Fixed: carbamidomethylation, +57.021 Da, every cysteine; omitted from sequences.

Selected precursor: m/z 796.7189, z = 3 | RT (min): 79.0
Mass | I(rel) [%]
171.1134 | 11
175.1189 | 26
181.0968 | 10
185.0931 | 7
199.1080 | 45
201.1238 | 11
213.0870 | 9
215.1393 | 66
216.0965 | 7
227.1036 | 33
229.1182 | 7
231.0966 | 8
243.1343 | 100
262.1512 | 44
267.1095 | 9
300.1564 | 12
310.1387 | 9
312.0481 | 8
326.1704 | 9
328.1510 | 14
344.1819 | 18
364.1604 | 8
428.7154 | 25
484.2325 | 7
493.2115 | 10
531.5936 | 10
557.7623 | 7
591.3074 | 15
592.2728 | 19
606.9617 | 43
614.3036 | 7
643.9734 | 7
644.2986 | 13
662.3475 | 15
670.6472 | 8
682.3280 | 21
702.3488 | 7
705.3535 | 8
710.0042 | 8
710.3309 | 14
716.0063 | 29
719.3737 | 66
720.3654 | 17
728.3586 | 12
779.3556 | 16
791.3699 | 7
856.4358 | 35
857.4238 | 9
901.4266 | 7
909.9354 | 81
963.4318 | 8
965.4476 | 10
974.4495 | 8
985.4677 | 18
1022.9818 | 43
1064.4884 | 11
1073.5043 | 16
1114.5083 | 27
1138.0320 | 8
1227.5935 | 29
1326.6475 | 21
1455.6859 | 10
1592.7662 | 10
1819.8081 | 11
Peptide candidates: {"IETPEPEHEVIEEHGASLESR": 0.99}
Mods: none
Elemental formula: C101H158N28O39
Matched intensity: 83%
Cleavages seen: 17 of 20
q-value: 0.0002
Organism: Caenorhabditis elegans
Precursor neutral mass: 2387.135 Da
Matched peaks:
int. TP-CO	171.11
y1	175.12
int. TP-H2O	181.10
int. TP	199.11
int. SL	201.12
int. ET-H2O	213.09
a2	215.14
int. GAS	216.10
int. PE	227.10
int. EV	229.12
int. ET	231.10
b2	243.13
y2	262.15
int. EH	267.11
int. ETP-H2O	310.14
b3-H2O	326.17
int. ETP	328.15
b3	344.18
int. PEH	364.16
y8++	428.72
y9-H2O++	484.23
y10++	557.76
y5	591.31
int. PEHEV	592.27
y11++	614.30
y6	662.35
y18+++	682.33
b12++	702.35
int. PEHEVI	705.35
y19+++	716.01
y7	719.37
y13++	728.36
y8	856.44
y16-NH3++	901.43
y16++	909.94
y17-H2O++	965.45
y17++	974.45
y9	985.47
y18++	1022.98
y19-H2O++	1064.49
y19++	1073.50
y10	1114.51
y20++	1138.03
y11	1227.59
y12	1326.65
y13	1455.69
y14	1592.77

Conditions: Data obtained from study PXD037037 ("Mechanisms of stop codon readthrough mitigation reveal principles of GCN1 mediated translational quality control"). The study covers Caenorhabditis elegans and Homo sapiens. Digested with trypsin. Fragmentation was carried out by HCD, with Q Exactive HF as the instrument.